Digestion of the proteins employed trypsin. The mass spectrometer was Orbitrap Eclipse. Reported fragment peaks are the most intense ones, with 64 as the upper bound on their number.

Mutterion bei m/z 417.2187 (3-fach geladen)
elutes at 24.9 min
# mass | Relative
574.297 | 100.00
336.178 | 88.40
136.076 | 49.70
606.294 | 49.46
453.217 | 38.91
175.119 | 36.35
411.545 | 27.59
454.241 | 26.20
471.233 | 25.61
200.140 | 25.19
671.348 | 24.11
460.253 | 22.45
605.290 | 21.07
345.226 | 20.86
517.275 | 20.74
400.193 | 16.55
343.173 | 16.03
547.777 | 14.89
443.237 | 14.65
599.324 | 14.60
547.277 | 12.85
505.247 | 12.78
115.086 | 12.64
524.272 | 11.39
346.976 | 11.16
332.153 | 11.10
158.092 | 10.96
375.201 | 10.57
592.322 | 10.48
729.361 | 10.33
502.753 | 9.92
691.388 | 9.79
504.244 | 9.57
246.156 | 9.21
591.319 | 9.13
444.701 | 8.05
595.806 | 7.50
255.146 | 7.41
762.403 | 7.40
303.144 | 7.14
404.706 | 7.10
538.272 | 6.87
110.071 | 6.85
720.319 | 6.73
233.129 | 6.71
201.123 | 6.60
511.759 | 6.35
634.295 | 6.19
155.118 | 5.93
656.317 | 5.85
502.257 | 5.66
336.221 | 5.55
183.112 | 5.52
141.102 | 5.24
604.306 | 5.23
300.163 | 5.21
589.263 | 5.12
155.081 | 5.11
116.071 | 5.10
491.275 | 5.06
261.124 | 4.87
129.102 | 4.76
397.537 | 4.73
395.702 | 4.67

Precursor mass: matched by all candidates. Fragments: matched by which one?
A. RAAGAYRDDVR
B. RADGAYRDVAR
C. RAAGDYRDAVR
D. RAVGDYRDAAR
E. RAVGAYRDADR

B = RADGAYRDVAR. Series b and y, matched ions: 5 for A, 15 for B, 10 for C, 6 for D and 4 for E.

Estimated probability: 0.99
Fragment matches: 136.076 = Y immonium, 158.092 = y1-NH3, 175.119 = y1, 246.156 = y2, 300.163 = y5-NH3^2, 343.173 = b3, 345.226 = y3, 395.702 = b7^2, 400.193 = b4, 411.545 = precursor-NH3^3, 443.237 = a5, 444.701 = b8-NH3^2, 453.217 = b8^2, 454.241 = y8^2, 460.253 = y4, 471.233 = b5, 502.753 = b9^2, 511.759 = y9^2, 538.272 = b10^2, 547.277 = y10^2, 547.777 = y10^2+i, 599.324 = y5-NH3, 634.295 = b6, 762.403 = y6-NH3